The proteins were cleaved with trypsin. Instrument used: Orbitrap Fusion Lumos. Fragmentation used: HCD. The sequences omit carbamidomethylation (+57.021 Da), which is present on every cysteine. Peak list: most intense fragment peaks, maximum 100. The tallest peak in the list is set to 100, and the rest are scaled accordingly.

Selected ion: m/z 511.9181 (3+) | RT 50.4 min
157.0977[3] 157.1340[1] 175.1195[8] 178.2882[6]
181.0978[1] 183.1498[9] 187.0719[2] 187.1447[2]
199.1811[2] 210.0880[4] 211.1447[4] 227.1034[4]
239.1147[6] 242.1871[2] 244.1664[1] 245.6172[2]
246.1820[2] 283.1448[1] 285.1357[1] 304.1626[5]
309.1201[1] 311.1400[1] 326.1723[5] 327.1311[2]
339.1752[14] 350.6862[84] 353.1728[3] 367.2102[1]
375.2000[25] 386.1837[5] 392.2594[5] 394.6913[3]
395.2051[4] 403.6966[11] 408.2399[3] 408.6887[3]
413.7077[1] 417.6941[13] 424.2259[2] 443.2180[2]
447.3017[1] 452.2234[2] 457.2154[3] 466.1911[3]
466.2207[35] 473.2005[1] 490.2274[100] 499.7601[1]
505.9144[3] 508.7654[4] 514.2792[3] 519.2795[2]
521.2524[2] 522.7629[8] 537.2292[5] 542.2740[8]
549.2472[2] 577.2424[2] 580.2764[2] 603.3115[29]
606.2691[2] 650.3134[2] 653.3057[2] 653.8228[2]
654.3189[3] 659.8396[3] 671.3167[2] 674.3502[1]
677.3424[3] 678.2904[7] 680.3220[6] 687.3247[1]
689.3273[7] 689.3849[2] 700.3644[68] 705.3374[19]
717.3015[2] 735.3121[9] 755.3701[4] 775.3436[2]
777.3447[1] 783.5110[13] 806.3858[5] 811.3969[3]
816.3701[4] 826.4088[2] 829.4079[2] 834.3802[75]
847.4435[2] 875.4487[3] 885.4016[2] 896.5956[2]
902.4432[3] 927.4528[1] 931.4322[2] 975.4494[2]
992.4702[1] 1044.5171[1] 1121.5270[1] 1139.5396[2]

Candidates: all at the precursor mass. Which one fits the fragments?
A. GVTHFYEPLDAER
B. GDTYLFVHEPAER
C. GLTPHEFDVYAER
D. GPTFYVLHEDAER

The answer is GVTHFYEPLDAER, option A. Matched b and y ions by option: 25 for A, 5 for B, 5 for C and 9 for D.

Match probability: 99%
Fragment matches: 175.1195 (y1), 304.1626 (y2), 375.2000 (y3), 490.2274 (y4), 245.6172 (y4(2+)), 603.3115 (y5), 700.3644 (y6), 350.6862 (y6(2+)), 829.4079 (y7), 992.4702 (y8), 1139.5396 (y9), 689.3273 (y11(2+)), 157.0977 (b2), 395.2051 (b4), 542.2740 (b5), 705.3374 (b6), 353.1728 (b6(2+)), 834.3802 (b7), 417.6941 (b7(2+)), 931.4322 (b8), 466.2207 (b8(2+)), 1044.5171 (b9), 522.7629 (b9(2+)), 580.2764 (b10(2+)), 680.3220 (b12(2+)), 473.2005 (y4-NH3), 811.3969 (y7-H2O), 975.4494 (y8-NH3), 1121.5270 (y9-H2O), 687.3247 (b6-H2O), 816.3701 (b7-H2O), 408.6887 (b7-H2O(2+)), 457.2154 (b8-H2O(2+)), 671.3167 (b12-H2O(2+)), 367.2102 (a4), 514.2792 (a5), 677.3424 (a6), 806.3858 (a7), 505.9144 (parent-H2O(3+)), 183.1498 (int PL-CO), 187.0719 (int DA), 211.1447 (int PL), 227.1034 (int EP), 239.1147 (int TH), 283.1448 (int FY-CO), 285.1357 (int HF), 311.1400 (int FY), 326.1723 (int PLD), 386.1837 (int THF), 549.2472 (int THFY), 577.2424 (int HFYE)